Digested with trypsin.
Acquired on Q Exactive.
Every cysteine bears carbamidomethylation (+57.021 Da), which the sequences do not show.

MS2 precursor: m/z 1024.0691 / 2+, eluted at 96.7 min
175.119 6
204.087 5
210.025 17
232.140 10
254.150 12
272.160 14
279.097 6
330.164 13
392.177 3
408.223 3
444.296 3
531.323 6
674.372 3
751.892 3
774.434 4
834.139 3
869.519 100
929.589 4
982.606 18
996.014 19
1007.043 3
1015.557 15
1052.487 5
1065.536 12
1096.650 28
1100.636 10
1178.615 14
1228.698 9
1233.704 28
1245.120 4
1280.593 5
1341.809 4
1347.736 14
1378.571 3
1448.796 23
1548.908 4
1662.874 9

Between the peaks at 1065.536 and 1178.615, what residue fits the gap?
The gap is 113.079, which matches leucine or isoleucine (L/I), residue mass 113.084.

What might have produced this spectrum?
GITLDVTNHNIPQLSLVGR (0.99)

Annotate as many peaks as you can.
y1 175.119
y2 232.140
y4 444.296
y5 531.323
y8 869.519
y9 982.606
y10 1096.650
y11 1233.704
y12 1347.736
y12++ 674.372
y13 1448.796
y14++ 774.434
y15 1662.874
b3 272.160
b10 1065.536
b11 1178.615
b3-H2O 254.150
precursor-NH3++ 1015.557
internal TLD 330.164

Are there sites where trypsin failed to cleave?
No site was missed.

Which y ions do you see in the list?
y1, y2, y4, y5, y8, y9, y10, y11, y12, y13, y14 and y15.

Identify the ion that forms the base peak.
The annotation at m/z 869.519 is y8, which stands for the last 8 residues (PQLSLVGR), charge 1+.